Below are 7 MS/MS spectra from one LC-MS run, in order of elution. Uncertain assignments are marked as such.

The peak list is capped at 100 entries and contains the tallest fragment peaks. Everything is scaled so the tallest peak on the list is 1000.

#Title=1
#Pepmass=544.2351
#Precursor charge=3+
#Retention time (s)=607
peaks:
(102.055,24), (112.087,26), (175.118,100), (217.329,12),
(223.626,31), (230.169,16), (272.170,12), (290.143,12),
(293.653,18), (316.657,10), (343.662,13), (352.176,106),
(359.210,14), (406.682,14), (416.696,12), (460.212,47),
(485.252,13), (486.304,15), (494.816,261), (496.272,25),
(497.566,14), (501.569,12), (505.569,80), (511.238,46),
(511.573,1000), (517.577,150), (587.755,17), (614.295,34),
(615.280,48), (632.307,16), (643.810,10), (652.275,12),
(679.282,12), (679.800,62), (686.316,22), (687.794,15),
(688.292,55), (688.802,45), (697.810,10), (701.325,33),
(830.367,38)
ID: (tmt)-EGS(ph)ESEAGERDR (near certain)
Calculated monoisotopic mass: 1629.6835 Da
Cleavages seen: 8 of 11
Protein: Protein virilizer homolog isoform X1 (virma, A0A8M2B4B7)
Fragment matches: imm(E) = 102.055; imm(R-NH3) = 112.087; y1 = 175.118; y3(2+) = 223.626; whole tag = 230.169; y2 = 290.143; y5(2+) = 316.657; y6-NH3(2+) = 343.662; y6(2+) = 352.176; b1 = 359.210; y7(2+) = 416.696; y8(2+) = 460.212; b3-H3PO4 = 485.252; precursor-H3PO4(3+) = 511.573; y11-H3PO4(2+) = 587.755; b4-H3PO4 = 614.295; y5-NH3 = 615.280; y5 = 632.307; b11-H3PO4(2+) = 679.800; y6-NH3 = 686.316; b5-H3PO4 = 701.325; b6-H3PO4 = 830.367

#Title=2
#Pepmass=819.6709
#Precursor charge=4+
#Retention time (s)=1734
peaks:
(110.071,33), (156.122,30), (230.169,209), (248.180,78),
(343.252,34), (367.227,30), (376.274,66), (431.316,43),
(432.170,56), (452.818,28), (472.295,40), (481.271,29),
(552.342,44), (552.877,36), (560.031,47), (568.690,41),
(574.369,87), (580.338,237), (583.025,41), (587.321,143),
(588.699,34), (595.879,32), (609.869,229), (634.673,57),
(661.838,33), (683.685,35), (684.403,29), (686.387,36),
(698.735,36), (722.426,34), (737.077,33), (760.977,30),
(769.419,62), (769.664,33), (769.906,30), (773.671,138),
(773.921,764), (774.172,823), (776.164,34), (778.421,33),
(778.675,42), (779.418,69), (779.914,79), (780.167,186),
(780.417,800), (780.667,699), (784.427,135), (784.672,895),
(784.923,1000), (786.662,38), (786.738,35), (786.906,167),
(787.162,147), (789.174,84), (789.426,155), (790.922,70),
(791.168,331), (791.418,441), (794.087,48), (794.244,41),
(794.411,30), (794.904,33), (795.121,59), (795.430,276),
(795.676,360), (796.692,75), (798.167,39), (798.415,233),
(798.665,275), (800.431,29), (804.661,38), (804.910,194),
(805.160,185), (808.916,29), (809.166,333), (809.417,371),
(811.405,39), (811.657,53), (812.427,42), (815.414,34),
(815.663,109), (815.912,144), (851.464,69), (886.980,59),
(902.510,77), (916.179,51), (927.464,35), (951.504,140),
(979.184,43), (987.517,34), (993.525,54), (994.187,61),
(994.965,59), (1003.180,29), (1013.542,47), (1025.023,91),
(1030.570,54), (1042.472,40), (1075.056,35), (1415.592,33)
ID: (tmt)-HGGVPPSK(tmt)PQEEAEM(ox)VQLK(tmt)GS(ph)SEA (toss-up); (tmt)-HGGVPPSK(tmt)PQEEAEM(ox)VQLK(tmt)GSS(ph)EA (toss-up)
The doubt is over which residue is modified.
Protein: Glucose transporter 2 (slc2a2, Q102R8)
Fragment matches (best match): imm(H) = 110.071; whole tag = 230.169; b1 = 367.227; y5-H3PO4 = 432.170; b3 = 481.271; a4 = 552.342; b4 = 580.338; b8(2+) = 609.869; b14(3+) = 634.673; b15(3+) = 683.685; b10(2+) = 722.426; y6-H3PO4 = 789.426; precursor-NH3(4+) = 815.414; precursor-NH3(4+)+i = 815.663; precursor-NH3(4+)+2i = 815.912; b12(2+) = 851.464; b13(2+) = 886.980; y7-H3PO4 = 902.510; b19(3+) = 916.179; b14(2+) = 951.504; b15(2+) = 1025.023; y8-H3PO4 = 1030.570

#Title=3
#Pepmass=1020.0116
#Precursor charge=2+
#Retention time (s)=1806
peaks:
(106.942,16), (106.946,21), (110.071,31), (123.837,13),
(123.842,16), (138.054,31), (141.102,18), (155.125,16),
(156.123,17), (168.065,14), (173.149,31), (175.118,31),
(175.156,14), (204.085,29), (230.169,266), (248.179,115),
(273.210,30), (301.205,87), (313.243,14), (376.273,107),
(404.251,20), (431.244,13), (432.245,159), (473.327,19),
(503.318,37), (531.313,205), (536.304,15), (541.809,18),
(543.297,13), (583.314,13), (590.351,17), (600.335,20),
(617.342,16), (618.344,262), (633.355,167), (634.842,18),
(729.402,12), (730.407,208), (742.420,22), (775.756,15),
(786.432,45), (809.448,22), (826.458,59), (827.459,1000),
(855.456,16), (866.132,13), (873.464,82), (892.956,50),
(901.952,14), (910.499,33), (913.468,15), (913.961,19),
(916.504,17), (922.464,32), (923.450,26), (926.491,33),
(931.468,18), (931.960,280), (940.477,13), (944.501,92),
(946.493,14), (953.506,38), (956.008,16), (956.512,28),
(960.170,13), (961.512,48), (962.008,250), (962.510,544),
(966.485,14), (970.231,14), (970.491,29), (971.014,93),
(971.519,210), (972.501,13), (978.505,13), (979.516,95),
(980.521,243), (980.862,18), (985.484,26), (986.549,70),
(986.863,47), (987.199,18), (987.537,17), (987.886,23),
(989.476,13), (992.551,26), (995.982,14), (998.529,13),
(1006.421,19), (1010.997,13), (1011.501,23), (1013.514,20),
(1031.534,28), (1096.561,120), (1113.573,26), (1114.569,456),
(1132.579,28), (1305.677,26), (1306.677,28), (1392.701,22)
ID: (tmt)-AMVSPASAST(ph)PPPC(cam)K(tmt) (near certain)
Calculated monoisotopic mass: 2038.0034 Da
Cleavages seen: 13 of 14
Protein: Eukaryotic translation initiation factor 4 gamma 1a isoform X1 (eif4g1a, A0A8M3B020)
Fragment matches: whole tag = 230.169; a1 = 273.210; b1 = 301.205; y1 = 376.273; a2 = 404.251; b2 = 432.245; a3 = 503.318; b3 = 531.313; y2 = 536.304; a4 = 590.351; b4-H2O = 600.335; b4 = 618.344; y3 = 633.355; y4 = 730.407; b6 = 786.432; y5 = 827.459; b7-H2O = 855.456; b7 = 873.464; y6-H3PO4 = 910.499; a8 = 916.504; b8-H2O = 926.491; b8 = 944.501; precursor-H3PO4(2+) = 971.014; precursor-H3PO4(2+)+i = 971.519; precursor-H2O(2+) = 1010.997; precursor-H2O(2+)+i = 1011.501; b9-H2O = 1013.514; b9 = 1031.534; b10-H3PO4 = 1114.569

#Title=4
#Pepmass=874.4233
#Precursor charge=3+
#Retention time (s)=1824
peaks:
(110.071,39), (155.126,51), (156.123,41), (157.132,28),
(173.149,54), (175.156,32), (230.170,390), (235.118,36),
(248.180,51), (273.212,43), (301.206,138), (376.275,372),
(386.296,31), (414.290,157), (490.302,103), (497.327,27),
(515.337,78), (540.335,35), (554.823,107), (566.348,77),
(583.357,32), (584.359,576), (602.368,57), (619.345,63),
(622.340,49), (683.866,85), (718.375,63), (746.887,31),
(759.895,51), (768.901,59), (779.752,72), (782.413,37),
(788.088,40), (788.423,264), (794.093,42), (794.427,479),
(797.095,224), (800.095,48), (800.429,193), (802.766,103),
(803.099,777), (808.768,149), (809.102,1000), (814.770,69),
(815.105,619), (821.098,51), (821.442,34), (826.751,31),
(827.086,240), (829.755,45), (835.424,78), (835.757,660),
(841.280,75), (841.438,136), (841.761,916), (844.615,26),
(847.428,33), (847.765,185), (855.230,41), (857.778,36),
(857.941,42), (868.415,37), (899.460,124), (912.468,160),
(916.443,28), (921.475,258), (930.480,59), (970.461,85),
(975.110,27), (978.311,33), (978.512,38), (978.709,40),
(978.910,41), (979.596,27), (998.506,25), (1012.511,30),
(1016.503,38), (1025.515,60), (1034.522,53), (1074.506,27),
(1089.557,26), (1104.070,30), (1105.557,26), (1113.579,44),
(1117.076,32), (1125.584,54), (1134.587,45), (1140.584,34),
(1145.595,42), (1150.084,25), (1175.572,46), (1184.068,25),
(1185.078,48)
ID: (tmt)-ALTS(ph)PHATS(ph)EEEK(tmt)MDK(tmt) (very likely)
Calculated monoisotopic mass: 2620.2465 Da
Cleavages seen: 11 of 15
Protein: Apoptotic chromatin condensation inducer 1b (acin1b, F1Q511)
Fragment matches: imm(H) = 110.071; whole tag = 230.170; a1 = 273.212; b1 = 301.206; y1 = 376.275; a2 = 386.296; b2 = 414.290; y4(2+) = 490.302; b3-H2O = 497.327; b3 = 515.337; y5(2+) = 554.823; b4-H3PO4 = 584.359; y6(2+) = 619.345; y3 = 622.340; y7(2+) = 683.866; y8-H3PO4(2+) = 718.375; y9-H3PO4(2+) = 768.901; precursor-H3PO4(3+) = 841.761; precursor-H2O(3+) = 868.415; b6 = 916.443; y12-H3PO4(2+) = 921.475; y12(2+) = 970.461; y4 = 979.596; b15-H3PO4(2+) = 1074.506

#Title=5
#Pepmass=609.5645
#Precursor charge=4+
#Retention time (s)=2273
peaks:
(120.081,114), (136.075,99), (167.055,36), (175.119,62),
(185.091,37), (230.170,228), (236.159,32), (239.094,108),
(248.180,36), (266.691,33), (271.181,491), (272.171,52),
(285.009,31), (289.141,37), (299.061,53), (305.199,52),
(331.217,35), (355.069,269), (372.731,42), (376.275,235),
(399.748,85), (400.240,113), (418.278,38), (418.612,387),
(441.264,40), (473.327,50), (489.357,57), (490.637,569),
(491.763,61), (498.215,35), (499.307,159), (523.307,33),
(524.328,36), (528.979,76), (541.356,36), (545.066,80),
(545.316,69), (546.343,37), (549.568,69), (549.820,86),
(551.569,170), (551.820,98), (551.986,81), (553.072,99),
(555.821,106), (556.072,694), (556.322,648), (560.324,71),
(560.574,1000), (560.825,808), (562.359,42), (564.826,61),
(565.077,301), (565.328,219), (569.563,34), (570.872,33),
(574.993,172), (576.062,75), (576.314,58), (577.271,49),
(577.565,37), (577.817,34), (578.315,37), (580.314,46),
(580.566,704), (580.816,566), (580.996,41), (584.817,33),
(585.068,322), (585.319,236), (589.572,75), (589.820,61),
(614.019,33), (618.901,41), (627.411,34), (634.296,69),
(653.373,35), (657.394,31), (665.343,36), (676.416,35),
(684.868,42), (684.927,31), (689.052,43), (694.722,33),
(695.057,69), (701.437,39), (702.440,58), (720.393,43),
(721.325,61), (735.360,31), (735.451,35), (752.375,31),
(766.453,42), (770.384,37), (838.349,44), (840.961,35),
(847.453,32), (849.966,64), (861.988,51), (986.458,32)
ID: (tmt)-TS(ph)VS(ph)SDTDLK(tmt)LELRPR (toss-up); (tmt)-TS(ph)VSS(ph)DTDLK(tmt)LELRPR (toss-up)
The doubt is over which residue is modified.
Protein: Na(+)/H(+) exchange regulatory cofactor NHE-RF (nherf1b, A0A8M2BLP8)
Fragment matches (best match): y1 = 175.119; whole tag = 230.170; y4(2+) = 271.181; y2 = 272.171; b1 = 331.217; b2-H3PO4 = 400.240; y8(3+) = 418.612; y10(3+) = 490.637; b2 = 498.215; b3-H3PO4 = 499.307; y4-NH3 = 524.328; y11(3+) = 528.979; y4 = 541.356; y7-NH3(2+) = 562.359; y7(2+) = 570.872; precursor-H3PO4(4+) = 585.068; precursor-H3PO4(4+)+i = 585.319; y8-NH3(2+) = 618.901; y8(2+) = 627.411; y5-NH3 = 653.373; y9-NH3(2+) = 676.416; y9(2+) = 684.927; y10(2+) = 735.451; y6-NH3 = 766.453

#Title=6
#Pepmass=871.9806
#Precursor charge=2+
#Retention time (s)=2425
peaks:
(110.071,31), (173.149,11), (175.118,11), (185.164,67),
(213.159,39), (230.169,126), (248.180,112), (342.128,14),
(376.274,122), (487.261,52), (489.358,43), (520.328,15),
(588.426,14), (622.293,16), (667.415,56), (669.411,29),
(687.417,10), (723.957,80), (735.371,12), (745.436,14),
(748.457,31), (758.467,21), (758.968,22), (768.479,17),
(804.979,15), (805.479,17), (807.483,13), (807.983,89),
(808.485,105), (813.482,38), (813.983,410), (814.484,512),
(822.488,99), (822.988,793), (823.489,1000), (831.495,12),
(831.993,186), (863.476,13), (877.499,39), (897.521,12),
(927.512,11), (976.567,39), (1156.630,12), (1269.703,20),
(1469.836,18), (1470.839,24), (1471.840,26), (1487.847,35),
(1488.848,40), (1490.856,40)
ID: (ac)-SS(ph)IK(tmt)VEC(cam)VIK(tmt) (very likely); (ac)-S(ph)SIK(tmt)VEC(cam)VIK(tmt) (long shot)
The doubt is over which residue is modified.
Calculated monoisotopic mass: 1741.9455 Da
Cleavages seen: 8 of 9
Protein: Regucalcin (rgn, Q6TLF6)
Fragment matches (best match): whole tag = 230.169; y1 = 376.274; y2 = 489.358; y3 = 588.426; y7(2+) = 667.415; b4-H3PO4 = 669.411; y8(2+) = 723.957; y4 = 748.457; y9-H3PO4(2+) = 758.467; y9-H3PO4(2+)+i = 758.968; b5-H3PO4 = 768.479; precursor-H3PO4(2+) = 822.988; precursor-H3PO4(2+)+i = 823.489; y5 = 877.499; b6-H3PO4 = 897.521; y6 = 976.567; b8-H3PO4 = 1156.630; b9-H3PO4 = 1269.703

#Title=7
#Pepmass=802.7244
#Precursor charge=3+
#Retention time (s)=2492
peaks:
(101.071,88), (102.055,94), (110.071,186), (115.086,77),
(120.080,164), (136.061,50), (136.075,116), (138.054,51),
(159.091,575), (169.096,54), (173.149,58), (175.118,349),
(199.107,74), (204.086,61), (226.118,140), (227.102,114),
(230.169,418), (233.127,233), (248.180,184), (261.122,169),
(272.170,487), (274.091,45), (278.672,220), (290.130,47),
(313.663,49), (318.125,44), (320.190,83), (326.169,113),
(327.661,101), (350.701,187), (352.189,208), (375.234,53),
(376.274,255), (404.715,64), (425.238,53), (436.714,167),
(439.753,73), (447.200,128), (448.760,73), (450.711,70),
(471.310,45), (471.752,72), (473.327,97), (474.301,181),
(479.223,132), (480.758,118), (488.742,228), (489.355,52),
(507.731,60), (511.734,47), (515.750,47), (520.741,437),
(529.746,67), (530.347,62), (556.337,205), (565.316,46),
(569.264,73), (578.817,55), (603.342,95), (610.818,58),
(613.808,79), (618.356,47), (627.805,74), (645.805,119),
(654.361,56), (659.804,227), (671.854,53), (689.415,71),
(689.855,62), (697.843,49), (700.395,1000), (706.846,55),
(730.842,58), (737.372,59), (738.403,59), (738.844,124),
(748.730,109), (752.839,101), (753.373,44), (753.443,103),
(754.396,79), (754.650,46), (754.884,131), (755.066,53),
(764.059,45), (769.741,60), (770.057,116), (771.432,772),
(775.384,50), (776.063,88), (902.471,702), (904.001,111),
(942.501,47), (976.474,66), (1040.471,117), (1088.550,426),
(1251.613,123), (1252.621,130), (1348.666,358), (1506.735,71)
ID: (tmt)-RST(ph)M(ox)VGTPYWMAPEVVTR (toss-up); (tmt)-RS(ph)TM(ox)VGTPYWMAPEVVTR (toss-up)
The doubt is over which residue is modified.
Fragment matches (best match): imm(E) = 102.055; imm(Y) = 136.075; imm(W) = 159.091; internal AP = 169.096; y1 = 175.118; internal TP = 199.107; internal PE = 227.102; whole tag = 230.169; internal PY-CO = 233.127; internal PY = 261.122; b3-H3PO4(2+) = 278.672; internal WM-CO = 290.130; internal WM = 318.125; internal PEV = 326.169; b3(2+) = 327.661; y6(2+) = 350.701; b4-H3PO4(2+) = 352.189; y3 = 375.234; internal PEVV = 425.238; internal PYW = 447.200; b5(2+) = 450.711; y4 = 474.301; b6(2+) = 479.223; b7-H3PO4(2+) = 480.758; b7-H2O(2+) = 520.741; b7(2+) = 529.746; b3-H3PO4 = 556.337; b8-H2O(2+) = 569.264; y5 = 603.342; b9-H3PO4(2+) = 610.818; b9(2+) = 659.804; y6 = 700.395; b10(2+) = 752.839; precursor-H3PO4(3+) = 770.057; y7 = 771.432; y8 = 902.471; b7-H2O = 1040.471; y9 = 1088.550; y10 = 1251.613; y10+i = 1252.621; y11 = 1348.666; y13 = 1506.735

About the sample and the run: Sampled organism(s): Danio rerio. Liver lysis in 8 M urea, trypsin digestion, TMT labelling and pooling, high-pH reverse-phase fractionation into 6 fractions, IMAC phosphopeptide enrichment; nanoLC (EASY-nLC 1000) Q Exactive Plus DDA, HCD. The sample: material: liver; extract: IMAC phosphopeptide enrichment; tmt mix: wild type and elovl6 knockout livers. Protease for the digest: trypsin. Fragment spectra were generated by HCD and measured on Q Exactive Plus.